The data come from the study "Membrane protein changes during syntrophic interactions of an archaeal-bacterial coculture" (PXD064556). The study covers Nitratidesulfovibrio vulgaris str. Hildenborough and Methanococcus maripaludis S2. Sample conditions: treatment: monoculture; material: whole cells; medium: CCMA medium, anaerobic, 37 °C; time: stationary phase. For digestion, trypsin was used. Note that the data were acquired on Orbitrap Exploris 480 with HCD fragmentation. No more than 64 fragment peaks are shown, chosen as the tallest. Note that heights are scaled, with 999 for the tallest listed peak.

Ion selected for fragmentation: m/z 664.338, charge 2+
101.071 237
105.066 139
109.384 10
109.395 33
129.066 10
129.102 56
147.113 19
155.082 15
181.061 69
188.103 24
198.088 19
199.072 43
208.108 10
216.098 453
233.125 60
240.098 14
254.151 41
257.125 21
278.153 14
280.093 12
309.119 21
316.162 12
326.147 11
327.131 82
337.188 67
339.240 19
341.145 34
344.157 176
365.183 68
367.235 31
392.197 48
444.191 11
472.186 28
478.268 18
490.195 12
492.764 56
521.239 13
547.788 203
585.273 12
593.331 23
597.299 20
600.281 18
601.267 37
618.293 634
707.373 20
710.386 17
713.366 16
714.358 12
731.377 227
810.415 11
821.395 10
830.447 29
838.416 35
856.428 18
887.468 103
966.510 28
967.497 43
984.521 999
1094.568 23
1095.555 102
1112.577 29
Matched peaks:
984.521 → y9
618.293 → y5
216.098 → b2
101.071 → Imm-Q
731.377 → y6
547.788 → y10-H2O++
344.157 → b3
887.468 → y8
1095.555 → y10-NH3
327.131 → b3-NH3
129.102 → y1-H2O
492.764 → y9++
392.197 → y3
199.072 → b2-NH3
967.497 → y9-NH3
254.151 → internal-PGV
601.267 → y5-NH3
341.145 → internal-PEN
367.235 → internal-PGVL
1112.577 → y10
830.447 → y7
472.186 → internal-PENM
966.510 → y9-H2O
188.103 → a2
593.331 → internal-PGVLPE
1094.568 → y10-H2O
257.125 → internal-QQ
597.299 → b6
147.113 → y1
198.088 → b2-H2O
600.281 → y5-H2O
710.386 → b7
713.366 → y6-H2O
155.082 → internal-PG
278.153 → y2
521.239 → y4
714.358 → y6-NH3
316.162 → a3
326.147 → b3-H2O
Ranking:
  SQQPGVLPENMK [99%]
Calculated mass: 1326.6602 Da; Observed mass: 1326.661 Da